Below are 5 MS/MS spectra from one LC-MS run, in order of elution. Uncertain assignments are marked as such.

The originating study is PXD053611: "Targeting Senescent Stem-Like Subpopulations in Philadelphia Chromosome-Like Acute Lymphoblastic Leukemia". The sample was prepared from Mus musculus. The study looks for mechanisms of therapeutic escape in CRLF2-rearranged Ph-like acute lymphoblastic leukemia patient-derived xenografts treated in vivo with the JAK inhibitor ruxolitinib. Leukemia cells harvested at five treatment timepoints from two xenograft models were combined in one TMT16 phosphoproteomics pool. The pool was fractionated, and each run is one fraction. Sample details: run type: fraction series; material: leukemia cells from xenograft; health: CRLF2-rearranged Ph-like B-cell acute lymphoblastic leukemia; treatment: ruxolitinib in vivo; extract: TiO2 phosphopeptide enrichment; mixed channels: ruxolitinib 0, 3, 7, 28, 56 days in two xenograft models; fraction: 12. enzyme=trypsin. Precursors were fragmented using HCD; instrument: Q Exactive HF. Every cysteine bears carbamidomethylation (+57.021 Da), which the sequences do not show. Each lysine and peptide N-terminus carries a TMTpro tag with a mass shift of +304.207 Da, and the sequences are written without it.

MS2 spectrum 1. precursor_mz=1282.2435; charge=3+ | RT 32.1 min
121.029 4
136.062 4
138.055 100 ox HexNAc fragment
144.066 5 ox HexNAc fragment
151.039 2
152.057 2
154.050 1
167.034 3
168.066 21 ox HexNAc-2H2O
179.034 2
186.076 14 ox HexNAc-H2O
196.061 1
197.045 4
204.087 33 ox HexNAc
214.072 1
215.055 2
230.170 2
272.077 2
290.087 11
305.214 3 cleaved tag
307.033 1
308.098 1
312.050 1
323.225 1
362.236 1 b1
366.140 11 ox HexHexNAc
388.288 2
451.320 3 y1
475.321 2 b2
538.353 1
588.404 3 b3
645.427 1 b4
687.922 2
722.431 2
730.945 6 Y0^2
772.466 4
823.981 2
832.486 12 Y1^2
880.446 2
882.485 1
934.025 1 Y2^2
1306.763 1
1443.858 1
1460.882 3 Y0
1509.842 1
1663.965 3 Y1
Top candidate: GLIGHNNK plus an N-glycan near 2384 Da; its composition is open (prob. 90%)

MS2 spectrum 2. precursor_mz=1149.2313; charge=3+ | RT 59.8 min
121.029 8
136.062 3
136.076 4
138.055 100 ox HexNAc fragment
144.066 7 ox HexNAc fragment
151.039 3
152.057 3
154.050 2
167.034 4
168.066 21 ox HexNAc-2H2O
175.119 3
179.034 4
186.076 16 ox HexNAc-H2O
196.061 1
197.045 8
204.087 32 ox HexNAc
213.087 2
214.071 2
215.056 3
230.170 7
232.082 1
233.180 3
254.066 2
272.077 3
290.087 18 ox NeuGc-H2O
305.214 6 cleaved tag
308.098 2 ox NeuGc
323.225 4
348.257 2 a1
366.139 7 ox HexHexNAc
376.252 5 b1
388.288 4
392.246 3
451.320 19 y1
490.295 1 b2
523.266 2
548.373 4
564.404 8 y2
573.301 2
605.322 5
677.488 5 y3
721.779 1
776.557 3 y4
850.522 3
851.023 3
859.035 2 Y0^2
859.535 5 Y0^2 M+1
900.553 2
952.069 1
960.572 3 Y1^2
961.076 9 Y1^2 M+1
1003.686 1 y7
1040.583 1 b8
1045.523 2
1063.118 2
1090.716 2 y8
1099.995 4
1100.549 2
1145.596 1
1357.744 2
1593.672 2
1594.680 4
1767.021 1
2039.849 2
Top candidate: AN[+1726.5926]HSGAVVLLK via the M+2 peak (prob. 90%)

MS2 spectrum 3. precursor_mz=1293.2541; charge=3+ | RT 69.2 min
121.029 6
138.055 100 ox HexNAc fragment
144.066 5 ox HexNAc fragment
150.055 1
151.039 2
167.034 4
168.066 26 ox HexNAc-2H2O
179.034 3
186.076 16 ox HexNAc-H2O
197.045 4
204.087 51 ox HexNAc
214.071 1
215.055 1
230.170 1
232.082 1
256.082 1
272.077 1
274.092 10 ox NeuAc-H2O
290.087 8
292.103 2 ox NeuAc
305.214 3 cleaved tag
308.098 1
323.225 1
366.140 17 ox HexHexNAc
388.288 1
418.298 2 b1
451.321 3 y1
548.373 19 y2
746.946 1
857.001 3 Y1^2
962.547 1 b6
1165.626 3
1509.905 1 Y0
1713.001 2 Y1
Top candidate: LNLTTDPK carrying about 2368 Da of N-glycan of unsettled composition (prob. 90%)

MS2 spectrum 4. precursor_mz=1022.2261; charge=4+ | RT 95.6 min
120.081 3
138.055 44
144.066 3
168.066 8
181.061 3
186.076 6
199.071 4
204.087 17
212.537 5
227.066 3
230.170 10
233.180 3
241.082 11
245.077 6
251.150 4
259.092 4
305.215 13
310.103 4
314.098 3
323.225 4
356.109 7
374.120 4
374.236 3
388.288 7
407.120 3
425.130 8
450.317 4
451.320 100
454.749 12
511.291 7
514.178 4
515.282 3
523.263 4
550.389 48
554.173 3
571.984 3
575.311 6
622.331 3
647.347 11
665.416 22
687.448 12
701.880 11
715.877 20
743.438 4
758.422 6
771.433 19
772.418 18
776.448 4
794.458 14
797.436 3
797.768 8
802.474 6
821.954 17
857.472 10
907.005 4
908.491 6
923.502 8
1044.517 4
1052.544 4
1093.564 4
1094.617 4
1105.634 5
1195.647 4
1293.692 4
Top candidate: not identified

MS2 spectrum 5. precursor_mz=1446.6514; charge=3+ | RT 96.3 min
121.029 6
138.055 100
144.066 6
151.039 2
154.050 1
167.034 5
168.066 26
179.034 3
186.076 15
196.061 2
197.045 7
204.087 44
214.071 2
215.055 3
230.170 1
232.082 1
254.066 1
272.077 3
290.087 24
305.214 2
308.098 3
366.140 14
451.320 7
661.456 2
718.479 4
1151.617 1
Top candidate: no peptide assigned